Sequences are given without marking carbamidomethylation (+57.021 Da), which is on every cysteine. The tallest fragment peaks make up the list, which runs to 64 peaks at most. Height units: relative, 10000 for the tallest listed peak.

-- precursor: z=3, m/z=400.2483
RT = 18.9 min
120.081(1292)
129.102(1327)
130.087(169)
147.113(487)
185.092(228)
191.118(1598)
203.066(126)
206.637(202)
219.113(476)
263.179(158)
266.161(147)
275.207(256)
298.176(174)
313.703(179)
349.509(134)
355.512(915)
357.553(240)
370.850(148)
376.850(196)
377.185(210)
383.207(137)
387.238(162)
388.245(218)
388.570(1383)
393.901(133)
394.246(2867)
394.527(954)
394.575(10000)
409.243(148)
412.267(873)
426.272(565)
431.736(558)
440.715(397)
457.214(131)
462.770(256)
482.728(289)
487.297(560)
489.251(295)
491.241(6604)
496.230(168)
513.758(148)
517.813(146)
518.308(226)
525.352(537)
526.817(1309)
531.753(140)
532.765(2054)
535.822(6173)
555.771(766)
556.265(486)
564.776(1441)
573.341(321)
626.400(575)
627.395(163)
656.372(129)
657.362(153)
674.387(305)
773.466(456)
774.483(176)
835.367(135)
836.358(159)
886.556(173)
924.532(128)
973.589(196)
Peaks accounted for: 120.08 = immonium F, 129.10 = y1-18, 130.09 = y1-17, 147.11 = y1, 185.09 = int(PS), 206.64 = y3^2, 263.18 = y4^2, 266.16 = int(HK), 275.21 = y2, 298.18 = int(PSI), 313.70 = y5^2, 357.55 = y9^3, 387.24 = y6^2, 394.58 = precursor-17^3, 409.24 = b4-17, 412.27 = y3, 426.27 = b4, 462.77 = b8^2, 487.30 = y8^2, 517.81 = b9-18^2, 518.31 = b9-17^2, 525.35 = y4, 526.82 = b9^2, 535.82 = y9^2, 573.34 = b5, 626.40 = y5, 656.37 = b6-18, 657.36 = b6-17, 674.39 = b6, 773.47 = y6, 886.56 = y7, 924.53 = b8, 973.59 = y8
Plausible peptides:
  KPSIFTLHKK (high)
Elemental formula: C57H95N15O13
Monoisotopic mass: 1197.7234 Da
Bond coverage: 9 of 9
Measured neutral mass: 1197.723 Da

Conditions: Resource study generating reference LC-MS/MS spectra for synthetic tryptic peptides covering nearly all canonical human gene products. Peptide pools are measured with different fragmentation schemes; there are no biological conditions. Recorded for this sample: run type: standard. For these spectra the fragmentation method was HCD. Origin: chemical peptide synthesis.